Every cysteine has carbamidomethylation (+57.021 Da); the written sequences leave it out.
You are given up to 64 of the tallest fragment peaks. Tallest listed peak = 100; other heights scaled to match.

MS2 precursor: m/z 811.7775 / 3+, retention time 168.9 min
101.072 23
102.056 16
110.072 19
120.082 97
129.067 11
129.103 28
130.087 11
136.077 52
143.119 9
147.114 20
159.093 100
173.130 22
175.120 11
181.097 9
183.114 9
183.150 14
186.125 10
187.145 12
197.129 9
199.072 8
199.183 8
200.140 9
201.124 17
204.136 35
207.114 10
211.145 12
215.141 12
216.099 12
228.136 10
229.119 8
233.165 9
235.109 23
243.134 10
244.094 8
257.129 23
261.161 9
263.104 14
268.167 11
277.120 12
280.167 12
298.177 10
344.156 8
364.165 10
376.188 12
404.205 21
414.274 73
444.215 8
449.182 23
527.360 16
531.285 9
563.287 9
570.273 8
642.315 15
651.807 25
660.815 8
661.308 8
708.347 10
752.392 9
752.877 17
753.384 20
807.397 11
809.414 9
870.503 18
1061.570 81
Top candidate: FSFLSNIPTLSQDISQQIPIGK
Match confidence: 90%
Modifications: none
Calculated mass: 2432.2951 Da
Precursor error: +6.4 ppm
Backbone bonds with an ion: 6 of 21
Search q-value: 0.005
Protein's organism: Candida albicans
Peak assignments:
mz,ion
101.072,imm. Q
120.082,imm. F
129.103,y1-H2O
130.087,y1-NH3
147.114,y1
186.125,y2-H2O
204.136,y2
207.114,a2
235.109,b2
268.167,int(PIG)
344.156,int(SQQ)
364.165,b3-H2O
414.274,y4
444.215,int(LSQD)
527.360,y5
642.315,int(PTLSQD)
870.503,y8

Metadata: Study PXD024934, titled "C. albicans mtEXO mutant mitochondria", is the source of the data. In terms of species, the sample is from Candida albicans. Conditions of this sample: material: isolated mitochondria; extract: FASP trypsin digest. enzyme=trypsin. Spectra were acquired by HCD fragmentation; the instrument was LTQ Orbitrap Elite.